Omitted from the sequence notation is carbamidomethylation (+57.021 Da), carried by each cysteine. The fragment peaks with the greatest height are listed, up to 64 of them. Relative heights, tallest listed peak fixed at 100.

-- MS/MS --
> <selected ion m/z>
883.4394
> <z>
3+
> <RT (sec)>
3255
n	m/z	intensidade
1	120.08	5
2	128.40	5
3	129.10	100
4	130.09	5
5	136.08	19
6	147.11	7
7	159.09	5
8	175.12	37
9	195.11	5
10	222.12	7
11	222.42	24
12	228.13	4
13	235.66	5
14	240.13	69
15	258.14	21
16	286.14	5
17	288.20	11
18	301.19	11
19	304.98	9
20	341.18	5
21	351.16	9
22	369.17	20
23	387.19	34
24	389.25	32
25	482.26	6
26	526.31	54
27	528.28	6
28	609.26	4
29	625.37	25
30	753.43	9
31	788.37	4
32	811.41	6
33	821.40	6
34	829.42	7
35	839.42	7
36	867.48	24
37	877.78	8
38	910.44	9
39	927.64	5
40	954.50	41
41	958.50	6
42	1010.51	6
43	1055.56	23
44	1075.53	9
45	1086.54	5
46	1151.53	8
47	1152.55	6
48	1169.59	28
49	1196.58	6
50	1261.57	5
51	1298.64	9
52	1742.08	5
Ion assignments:
y1 175.12
y2 288.20
y3 389.25
y4 526.31
y5 625.37
y6 753.43
y7 867.48
y8 954.50
y9 1055.56
y9++ 528.28
y10 1169.59
y11 1298.64
y15++ 910.44
y17++ 1010.51
b2 258.14
b3 387.19
b7 829.42
b2-H2O 240.13
b3-H2O 369.17
b4-H2O 482.26
b7-H2O 811.41
b13-H2O++ 788.37
precursor-NH3+++ 877.78
internal-QV 228.13
immonium Y 136.08
Suggested sequence: EKELESIKETYENTSNQVHTLR
P(correct): 0.99
Elemental formula: C112H182N32O42; Calculated monoisotopic mass: 2647.3089 Da; Error: -4.7 ppm; Bond coverage: 15 of 21; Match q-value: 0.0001; Protein match: Formin-like protein 3 (Fmnl3, Q6ZPF4); Residues: 434-455; Taxon: Mus musculus; Stretches of unproven order: E1-K2, L4-E5, S6-I7, K8-Y11

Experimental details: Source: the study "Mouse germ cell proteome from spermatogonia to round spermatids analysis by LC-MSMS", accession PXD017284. Organism(s): Mus musculus. The sample: material: male germ cells; fraction: fraction 2. Peptides were generated by digestion with trypsin. Acquisition: HCD on Q Exactive HF.